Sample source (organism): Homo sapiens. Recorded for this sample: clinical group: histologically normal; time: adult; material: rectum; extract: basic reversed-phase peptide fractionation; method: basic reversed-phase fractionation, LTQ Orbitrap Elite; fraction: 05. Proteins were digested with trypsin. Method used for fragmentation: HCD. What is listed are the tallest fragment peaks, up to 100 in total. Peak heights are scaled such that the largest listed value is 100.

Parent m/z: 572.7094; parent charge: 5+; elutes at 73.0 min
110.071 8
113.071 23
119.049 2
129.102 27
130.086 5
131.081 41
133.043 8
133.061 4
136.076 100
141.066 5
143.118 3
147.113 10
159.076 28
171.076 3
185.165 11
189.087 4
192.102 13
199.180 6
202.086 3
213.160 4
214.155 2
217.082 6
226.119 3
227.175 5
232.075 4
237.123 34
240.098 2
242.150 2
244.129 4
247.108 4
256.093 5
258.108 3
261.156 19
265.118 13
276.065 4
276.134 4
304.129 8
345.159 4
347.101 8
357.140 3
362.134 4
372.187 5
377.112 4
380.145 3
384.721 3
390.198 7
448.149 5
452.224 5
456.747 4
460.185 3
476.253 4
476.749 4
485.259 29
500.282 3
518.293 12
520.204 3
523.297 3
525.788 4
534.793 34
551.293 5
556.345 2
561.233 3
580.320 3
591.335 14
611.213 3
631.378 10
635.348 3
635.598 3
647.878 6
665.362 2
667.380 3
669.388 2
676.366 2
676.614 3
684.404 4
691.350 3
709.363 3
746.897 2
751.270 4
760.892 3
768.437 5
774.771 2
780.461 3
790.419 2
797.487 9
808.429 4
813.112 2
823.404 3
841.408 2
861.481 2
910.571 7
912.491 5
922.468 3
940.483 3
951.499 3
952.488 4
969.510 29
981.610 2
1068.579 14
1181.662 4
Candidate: GTYTDC[Carbamidomethyl]AIKKGLEQLLVGGSHLKENK (prob. 99%)
Error: +5.1 ppm
Matched intensity: 79%
Bonds covered: 15 of 25
Protein: Collagen alpha-1(VI) chain (COL6A1, P12109)
Position in protein: 126-151
Species: Homo sapiens
Precursor neutral mass: 2858.511 Da
Residues whose order the peaks leave open: G1-T2, Y3-T4, C6-K10, G11-Q14, G19-S20
Explained peaks: y1 +K = 147.113, y2 +N = 261.156, y2^2 = 131.081, y3 +E = 390.198, y4 +K = 518.293, y5 +L = 631.378, y6 +H = 768.437, y6^2 = 384.721, y8 +GS = 912.491, y8^2 = 456.747, y9 +G = 969.510, y9^2 = 485.259, y10 +V = 1068.579, y10^2 = 534.793, y11 +L = 1181.662, y11^2 = 591.335, y12^2 +L = 647.878, y16^2 = 861.481, y21^3 = 774.771, y22^3 +D = 813.112, b2 +GT = 159.076, y1-18 = 129.102, y1-17 = 130.086, y2-17 = 244.129, y3-18 = 372.187, y4-18 = 500.282, y9-18 = 951.499, y9-17 = 952.488, y9-18^2 = 476.253, y9-17^2 = 476.749, y10-18^2 = 525.788, b2-18 = 141.066, b3-18 = 304.129, b5-18 = 520.204, b7-18 = 751.270, LV-28 internal = 185.165, TD-28 internal = 189.087, LL-28 internal = 199.180, LV internal = 213.160, QL-28 internal = 214.155, TD internal = 217.082, LL internal = 227.175, C[Carbamidomethyl]A internal = 232.075, TY-28 internal = 237.123, EQ-18 internal = 240.098, QL internal = 242.150, TY-18 internal = 247.108, EQ internal = 258.108, TY internal = 265.118, DC[Carbamidomethyl] internal = 276.065, C[Carbamidomethyl]AI internal = 345.159, DC[Carbamidomethyl]A internal = 347.101, YTD-18 internal = 362.134, TDC[Carbamidomethyl] internal = 377.112, YTD internal = 380.145, TDC[Carbamidomethyl]A internal = 448.149, DC[Carbamidomethyl]AI internal = 460.185, Imm-H = 110.071, Imm-C(cam) = 133.043, Imm-Y = 136.076